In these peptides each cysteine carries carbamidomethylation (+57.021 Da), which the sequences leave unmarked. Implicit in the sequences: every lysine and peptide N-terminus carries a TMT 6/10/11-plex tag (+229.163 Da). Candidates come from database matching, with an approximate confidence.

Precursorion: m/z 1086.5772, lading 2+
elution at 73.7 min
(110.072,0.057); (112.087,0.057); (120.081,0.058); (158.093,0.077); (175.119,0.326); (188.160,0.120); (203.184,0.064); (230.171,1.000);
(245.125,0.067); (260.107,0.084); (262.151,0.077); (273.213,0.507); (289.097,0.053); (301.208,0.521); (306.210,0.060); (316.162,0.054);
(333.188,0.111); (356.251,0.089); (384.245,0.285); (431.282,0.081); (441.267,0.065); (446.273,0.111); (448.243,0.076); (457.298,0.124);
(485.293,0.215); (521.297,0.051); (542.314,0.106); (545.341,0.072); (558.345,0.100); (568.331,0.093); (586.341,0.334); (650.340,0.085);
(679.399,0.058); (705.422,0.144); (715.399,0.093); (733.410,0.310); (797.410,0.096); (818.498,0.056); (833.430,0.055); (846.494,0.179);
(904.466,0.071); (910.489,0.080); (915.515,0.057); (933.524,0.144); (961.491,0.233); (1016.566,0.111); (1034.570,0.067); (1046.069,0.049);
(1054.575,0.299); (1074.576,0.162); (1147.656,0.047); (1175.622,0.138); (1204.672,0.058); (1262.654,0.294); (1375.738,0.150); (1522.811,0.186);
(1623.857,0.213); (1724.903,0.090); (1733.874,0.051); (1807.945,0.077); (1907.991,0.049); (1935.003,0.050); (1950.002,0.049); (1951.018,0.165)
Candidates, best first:
  AM[Oxidation]TTFLSTLGAQCVIASR (99%)
Modified residues: oxidation on M2; Formula: C90[13C]4H159N24[15N]O29S2; Calculated mass: 2171.1282 Da; Backbone bonds with an ion: 16 of 17; From protein: 2,4-dienoyl-CoA reductase [(3E)-enoyl-CoA-producing], mitochondrial (Decr1, Q9CQ62); Protein positions: 74-91
Marked peaks:
175.12 y1
262.15 y2
333.19 y3
446.27 y4
545.34 y5
833.43 y7
904.47 y8
961.49 y9
1074.58 y10
1175.62 y11
1262.65 y12
1375.74 y13
1522.81 y14
1623.86 y15
1724.90 y16
301.21 b1
448.24 b2
650.34 b4
797.41 b5
910.49 b6
158.09 y1-NH3
245.13 y2-NH3
316.16 y3-NH3
1807.95 y17-CH4SO
384.25 b2-CH4SO
485.29 b3-CH4SO
586.34 b4-CH4SO
733.41 b5-CH4SO
846.49 b6-CH4SO
933.52 b7-CH4SO
1034.57 b8-CH4SO
1147.66 b9-CH4SO
1204.67 b10-CH4SO
273.21 a1
521.30 a3
1054.58 parent-CH4SO²⁺
260.11 int(CV)
289.10 int(QC)
112.09 imm(R-NH3)
120.08 imm(F)
230.17 tag ion

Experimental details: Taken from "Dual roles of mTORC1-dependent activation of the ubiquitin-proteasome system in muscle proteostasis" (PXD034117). Sample source (organism): Mus musculus. The proteins underwent trypsin digestion. Instrument = Q Exactive HF.